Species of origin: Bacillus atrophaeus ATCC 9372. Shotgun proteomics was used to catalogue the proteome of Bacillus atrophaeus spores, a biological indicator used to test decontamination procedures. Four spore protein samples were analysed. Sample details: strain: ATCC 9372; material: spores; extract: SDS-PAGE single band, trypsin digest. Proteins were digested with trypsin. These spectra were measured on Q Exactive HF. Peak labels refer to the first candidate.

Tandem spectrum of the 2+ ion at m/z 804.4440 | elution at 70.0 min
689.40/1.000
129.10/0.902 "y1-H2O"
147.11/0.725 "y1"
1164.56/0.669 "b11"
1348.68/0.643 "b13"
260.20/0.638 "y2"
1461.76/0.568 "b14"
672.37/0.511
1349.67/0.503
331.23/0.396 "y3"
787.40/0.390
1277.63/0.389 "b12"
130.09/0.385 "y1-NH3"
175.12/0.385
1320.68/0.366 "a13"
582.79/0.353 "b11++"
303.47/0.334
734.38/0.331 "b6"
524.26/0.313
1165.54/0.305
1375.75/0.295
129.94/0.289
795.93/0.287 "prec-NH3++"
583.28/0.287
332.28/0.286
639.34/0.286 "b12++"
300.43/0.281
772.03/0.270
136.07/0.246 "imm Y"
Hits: {"YSDRVLNSTGALALK": "90%"}
Mods: none
Chemical formula: C70H118N20O23
Calculated mass: 1606.8679 Da
Mass error: +3.5 ppm
Explained intensity: 57%
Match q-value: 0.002
Source protein: Dihydrolipoyl dehydrogenase (BATR1942_05075, A0ABM5LVS4)
Position in protein: 159-173
Organism: Bacillus atrophaeus
Observed mass: 1606.873 Da
Order not fixed by the main ion series: Y1-L6, N7-A11